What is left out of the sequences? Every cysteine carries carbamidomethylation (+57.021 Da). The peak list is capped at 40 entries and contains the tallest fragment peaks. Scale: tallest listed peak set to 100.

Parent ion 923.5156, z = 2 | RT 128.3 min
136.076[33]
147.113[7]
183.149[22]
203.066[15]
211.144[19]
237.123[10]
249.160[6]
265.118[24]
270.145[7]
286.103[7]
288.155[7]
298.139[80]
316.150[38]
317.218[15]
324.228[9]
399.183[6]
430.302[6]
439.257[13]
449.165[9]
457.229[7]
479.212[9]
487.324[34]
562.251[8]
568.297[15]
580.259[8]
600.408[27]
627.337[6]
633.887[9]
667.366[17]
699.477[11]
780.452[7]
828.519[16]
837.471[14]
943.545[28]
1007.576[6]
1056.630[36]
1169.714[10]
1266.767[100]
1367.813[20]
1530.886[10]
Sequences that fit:
1. DSIYTPIIDEVLGLGLK (99%)
Modified residues: none | Molecular formula: C85H140N18O27 | Calculated monoisotopic mass: 1845.0135 Da | Mass error: +1.7 ppm | Share of listed intensity explained: 91% | Backbone bonds with an ion: 14 of 16 | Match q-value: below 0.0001 | Measured neutral mass: 1845.017 Da
What each peak is: y(1) at 147.113 | y(3) at 317.218 | y(4) at 430.302 | y(5) at 487.324 | y(6) at 600.408 | y(7) at 699.477 | y(8) at 828.519 | y(9) at 943.545 | y(10) at 1056.630 | y(11) at 1169.714 | y(12) at 1266.767 | y(12)(2+) at 633.887 | y(13) at 1367.813 | y(14) at 1530.886 | b(2) at 203.066 | b(3) at 316.150 | b(4) at 479.212 | b(5) at 580.259 | b(3)-H2O at 298.139 | b(5)-H2O at 562.251 | a(3) at 288.155 | int. PI-CO at 183.149 | int. PI at 211.144 | int. YT-CO at 237.123 | int. YT at 265.118 | int. PII at 324.228 | int. PIID at 439.257 | int. IDEV at 457.229 | int. PIIDE at 568.297 | int. PIIDEV at 667.366 | imm(Y) at 136.076

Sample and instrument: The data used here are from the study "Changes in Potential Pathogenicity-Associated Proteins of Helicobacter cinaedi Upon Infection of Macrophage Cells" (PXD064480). Taxon: Helicobacter cinaedi CCUG 18818 = ATCC BAA-847. Sample conditions: strain: ATCC BAA-847. Proteins were proteolysed with trypsin. The mass spectrometer used for acquisition was Q Exactive HF.